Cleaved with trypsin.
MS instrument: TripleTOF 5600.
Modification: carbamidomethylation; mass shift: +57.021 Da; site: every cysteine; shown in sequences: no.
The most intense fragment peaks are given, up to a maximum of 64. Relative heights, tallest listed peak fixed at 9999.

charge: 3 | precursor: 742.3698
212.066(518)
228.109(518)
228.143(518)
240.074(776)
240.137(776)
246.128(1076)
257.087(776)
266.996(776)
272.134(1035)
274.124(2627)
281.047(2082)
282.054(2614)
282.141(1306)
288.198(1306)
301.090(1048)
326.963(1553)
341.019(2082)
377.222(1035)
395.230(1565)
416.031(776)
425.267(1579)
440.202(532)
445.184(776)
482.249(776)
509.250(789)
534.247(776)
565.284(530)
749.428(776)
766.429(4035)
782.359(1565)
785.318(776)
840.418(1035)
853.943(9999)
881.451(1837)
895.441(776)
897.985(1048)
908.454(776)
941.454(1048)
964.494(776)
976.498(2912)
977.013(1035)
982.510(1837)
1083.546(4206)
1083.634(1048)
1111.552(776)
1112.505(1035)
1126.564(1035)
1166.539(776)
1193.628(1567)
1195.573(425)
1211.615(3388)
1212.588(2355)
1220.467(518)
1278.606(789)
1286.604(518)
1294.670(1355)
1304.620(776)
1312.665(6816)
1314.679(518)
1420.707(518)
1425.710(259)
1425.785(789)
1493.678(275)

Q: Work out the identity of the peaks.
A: 853.943: y15²⁺; 1312.665: y11; 1083.546: y9; 766.429: y6; 1211.615: y10; 976.498: y18²⁺; 274.124: b2; 881.451: y7; 982.510: y8; 425.267: y3; 395.230: PPSI internal; 782.359: b8-H2O; 1294.670: y11-H2O; 288.198: y2; 246.128: a2; 895.441: b9-H2O; 964.494: y8-H2O

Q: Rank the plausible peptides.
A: LCGTSPPSITQTTDNNLHIR
Certainty: very strong, 99%

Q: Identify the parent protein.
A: Cubilin (A0A8C7RGC3), residues 2103 to 2122 (shared; other genes: 4).

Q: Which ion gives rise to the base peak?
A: The peak at m/z 853.943 is the ion y15²⁺, which here means the last 15 residues (PPSITQTTDNNLHIR), charge 2+.

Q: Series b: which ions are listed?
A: b2.

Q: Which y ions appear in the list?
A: y2, y3, y6, y7, y8, y9, y10, y11, y15 and y18.